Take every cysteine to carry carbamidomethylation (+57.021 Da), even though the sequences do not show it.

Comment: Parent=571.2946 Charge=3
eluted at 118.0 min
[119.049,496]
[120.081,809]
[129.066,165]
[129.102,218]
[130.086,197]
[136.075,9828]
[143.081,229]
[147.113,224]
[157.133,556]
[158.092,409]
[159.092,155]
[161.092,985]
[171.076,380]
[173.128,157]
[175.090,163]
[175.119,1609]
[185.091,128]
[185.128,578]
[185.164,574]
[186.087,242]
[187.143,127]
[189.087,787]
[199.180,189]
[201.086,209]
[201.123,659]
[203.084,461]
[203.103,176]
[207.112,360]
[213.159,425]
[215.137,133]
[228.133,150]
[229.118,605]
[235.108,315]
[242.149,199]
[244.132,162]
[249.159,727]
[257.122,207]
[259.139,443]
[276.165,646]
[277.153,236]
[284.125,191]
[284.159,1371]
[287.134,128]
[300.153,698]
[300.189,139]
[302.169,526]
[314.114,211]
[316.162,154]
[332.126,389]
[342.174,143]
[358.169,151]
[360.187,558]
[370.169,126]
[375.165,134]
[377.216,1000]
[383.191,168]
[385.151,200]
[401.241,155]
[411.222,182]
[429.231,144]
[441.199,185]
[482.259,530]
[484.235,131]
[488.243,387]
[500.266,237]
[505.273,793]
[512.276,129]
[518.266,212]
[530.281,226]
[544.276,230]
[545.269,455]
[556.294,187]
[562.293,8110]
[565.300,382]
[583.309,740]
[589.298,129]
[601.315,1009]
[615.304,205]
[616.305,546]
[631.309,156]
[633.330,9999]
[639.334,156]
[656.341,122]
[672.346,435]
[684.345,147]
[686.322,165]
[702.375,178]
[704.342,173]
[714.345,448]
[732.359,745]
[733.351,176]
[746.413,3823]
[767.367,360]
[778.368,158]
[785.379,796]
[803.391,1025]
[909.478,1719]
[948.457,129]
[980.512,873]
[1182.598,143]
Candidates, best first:
- TSLVEAMAYLAGQTTR	firm
Mods: none | Intensity explained: 87%
Ion assignments: internal-AG at 129.07, Y immonium at 136.08, internal-LA-28 at 157.13, y1-17 at 158.09, a2 at 161.09, b2-18 at 171.08, internal-SL-28 at 173.13, internal-AM-28 at 175.09, y1 at 175.12, internal-TT-18 at 185.09, internal-LA at 185.13, internal-LV-28 at 185.16, internal-GQ at 186.09, b2 at 189.09, internal-EA at 201.09, internal-SL at 201.12, internal-AM at 203.08, internal-TT at 203.10, internal-AY-28 at 207.11, internal-LV at 213.16, internal-VE at 229.12, internal-AY at 235.11, internal-LAG at 242.15, y4-18(2+) at 244.13, internal-YL-28 at 249.16, internal-AGQ at 257.12, y2-17 at 259.14, y2 at 276.17, internal-YL at 277.15, b3-18 at 284.16, internal-GQT at 287.13, internal-VEA at 300.15, internal-SLV at 300.19, b3 at 302.17, internal-EAM-18 at 314.11, internal-EAM at 332.13, internal-AGQT at 358.17, y3-17 at 360.19, y3 at 377.22, b4 at 401.24, internal-SLVE at 429.23, y4-17 at 488.24, y4 at 505.27, b5-18 at 512.28, b5 at 530.28, y5-18 at 544.28, y5-17 at 545.27, y5 at 562.29, b6-18 at 583.31, b6 at 601.32, y6-17 at 616.31, y6 at 633.33, b7-18 at 714.35, b7 at 732.36, y7 at 746.41, b8-18 at 785.38, b8 at 803.39, y8 at 909.48, b9-18 at 948.46, y9 at 980.51, y11 at 1182.60

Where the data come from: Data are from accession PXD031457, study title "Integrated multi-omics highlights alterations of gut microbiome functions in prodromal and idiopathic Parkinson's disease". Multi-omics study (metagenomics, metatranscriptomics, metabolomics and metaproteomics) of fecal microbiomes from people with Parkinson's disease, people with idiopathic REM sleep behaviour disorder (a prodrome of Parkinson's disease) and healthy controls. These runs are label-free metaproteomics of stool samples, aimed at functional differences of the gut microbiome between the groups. Sample conditions: organism: human gut metagenome; material: feces. Cleavage enzyme: trypsin. Acquisition instrument: Q Exactive HF.